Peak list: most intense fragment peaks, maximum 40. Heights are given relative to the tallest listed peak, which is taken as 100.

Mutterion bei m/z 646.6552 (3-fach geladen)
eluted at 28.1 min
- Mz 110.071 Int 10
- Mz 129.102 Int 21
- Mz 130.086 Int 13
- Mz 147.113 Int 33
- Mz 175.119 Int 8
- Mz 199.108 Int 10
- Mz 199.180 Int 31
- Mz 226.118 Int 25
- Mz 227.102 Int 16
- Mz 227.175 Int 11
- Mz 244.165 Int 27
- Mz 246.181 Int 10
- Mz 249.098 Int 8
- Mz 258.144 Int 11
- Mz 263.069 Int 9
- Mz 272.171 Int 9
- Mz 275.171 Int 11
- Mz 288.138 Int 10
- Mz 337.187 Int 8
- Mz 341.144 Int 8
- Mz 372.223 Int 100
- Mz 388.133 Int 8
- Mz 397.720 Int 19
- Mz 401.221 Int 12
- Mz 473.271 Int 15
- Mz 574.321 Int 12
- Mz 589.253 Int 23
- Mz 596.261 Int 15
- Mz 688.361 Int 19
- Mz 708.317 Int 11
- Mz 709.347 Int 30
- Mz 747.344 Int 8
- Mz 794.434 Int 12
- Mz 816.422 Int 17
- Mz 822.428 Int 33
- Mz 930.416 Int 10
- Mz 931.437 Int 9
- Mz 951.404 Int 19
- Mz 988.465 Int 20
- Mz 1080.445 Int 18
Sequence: ILQHC[Carbamidomethyl]GLQGDGANTTPQK
Confidence: near certain
Not ruled out: none close
Theoretical neutral mass: 1936.9425 Da
Error: +0.7 ppm
Explained intensity: 62%
Bonds covered: 11 of 17
Protein: Activating signal cointegrator 1 complex subunit 2 (ASCC2, Q9H1I8)
Neutral mass: 1936.944 Da
Fragment matches:
- 110.07: imm(H)
- 129.10: y1-H2O
- 130.09: y1-NH3
- 147.11: y1
- 199.11: internal TP
- 199.18: a2
- 226.12: internal PQ
- 227.18: b2
- 258.14: y2-NH3
- 275.17: y2
- 372.22: y3
- 473.27: y4
- 574.32: y5
- 688.36: y6
- 709.35: b6
- 794.43: a7
- 816.42: y8
- 822.43: b7
- 988.47: y10

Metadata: Taxon: Homo sapiens. Method used for fragmentation: HCD.